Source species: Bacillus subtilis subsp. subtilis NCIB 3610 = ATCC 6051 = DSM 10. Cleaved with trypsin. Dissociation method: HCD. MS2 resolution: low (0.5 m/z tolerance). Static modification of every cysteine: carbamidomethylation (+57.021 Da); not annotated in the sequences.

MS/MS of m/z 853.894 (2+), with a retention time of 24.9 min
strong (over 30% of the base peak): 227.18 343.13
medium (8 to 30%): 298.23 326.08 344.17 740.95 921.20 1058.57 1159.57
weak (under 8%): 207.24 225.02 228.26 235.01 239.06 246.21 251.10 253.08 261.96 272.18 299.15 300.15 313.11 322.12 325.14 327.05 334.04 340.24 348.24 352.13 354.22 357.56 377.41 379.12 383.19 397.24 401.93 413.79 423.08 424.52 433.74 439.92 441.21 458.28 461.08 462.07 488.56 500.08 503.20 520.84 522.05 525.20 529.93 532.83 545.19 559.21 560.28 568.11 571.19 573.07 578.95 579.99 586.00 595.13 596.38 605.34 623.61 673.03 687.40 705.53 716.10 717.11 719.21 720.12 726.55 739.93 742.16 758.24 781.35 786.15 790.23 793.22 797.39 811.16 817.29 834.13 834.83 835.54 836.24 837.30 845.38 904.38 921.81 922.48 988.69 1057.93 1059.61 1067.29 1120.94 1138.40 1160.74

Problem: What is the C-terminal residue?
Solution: Arginine, symbol R.

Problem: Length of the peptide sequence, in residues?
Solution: Its length is 15 residues.

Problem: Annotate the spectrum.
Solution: 246.21: y2, 343.13: y3, 458.28: y4, 559.21: y5, 719.21: y6, 921.20: y8, 1058.57: y9, 1159.57: y10, 740.95: y13²⁺, 227.18: b2, 298.23: b3, 326.08: y3-NH3, 817.29: y7-NH3, 720.12: y6+i, 1059.61: y9+i, 1160.74: y10+i

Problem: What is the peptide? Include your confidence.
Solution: LLAYSTHSDCTDPAR
Confidence: 0.99